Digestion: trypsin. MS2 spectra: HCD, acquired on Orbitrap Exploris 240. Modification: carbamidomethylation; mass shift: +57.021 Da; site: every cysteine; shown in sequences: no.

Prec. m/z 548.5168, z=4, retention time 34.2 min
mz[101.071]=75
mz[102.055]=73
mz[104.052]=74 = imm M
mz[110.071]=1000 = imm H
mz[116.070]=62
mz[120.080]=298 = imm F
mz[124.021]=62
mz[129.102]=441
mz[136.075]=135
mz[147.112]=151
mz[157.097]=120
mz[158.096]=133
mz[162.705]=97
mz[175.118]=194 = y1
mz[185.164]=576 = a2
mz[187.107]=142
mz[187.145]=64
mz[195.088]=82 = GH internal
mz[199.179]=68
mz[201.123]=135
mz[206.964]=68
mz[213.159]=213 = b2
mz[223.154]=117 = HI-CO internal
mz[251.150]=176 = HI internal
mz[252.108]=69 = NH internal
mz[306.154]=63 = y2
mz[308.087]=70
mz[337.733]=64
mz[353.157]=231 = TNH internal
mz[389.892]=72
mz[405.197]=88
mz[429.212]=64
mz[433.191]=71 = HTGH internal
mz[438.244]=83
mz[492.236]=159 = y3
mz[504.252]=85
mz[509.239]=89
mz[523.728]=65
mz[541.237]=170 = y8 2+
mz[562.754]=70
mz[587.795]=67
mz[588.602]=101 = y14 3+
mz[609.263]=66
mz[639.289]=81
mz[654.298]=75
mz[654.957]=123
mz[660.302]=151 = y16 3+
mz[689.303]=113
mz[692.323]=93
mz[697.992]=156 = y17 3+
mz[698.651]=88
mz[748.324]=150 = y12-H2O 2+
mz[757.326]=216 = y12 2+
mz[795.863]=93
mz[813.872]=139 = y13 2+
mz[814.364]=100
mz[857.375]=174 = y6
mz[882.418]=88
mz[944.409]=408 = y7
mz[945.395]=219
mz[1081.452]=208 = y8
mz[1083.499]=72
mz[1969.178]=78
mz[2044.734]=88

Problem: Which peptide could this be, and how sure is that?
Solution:
* VLTNHIHTGHHSSMFWMR (firm, 99%)

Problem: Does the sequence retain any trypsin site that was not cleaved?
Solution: No site was missed.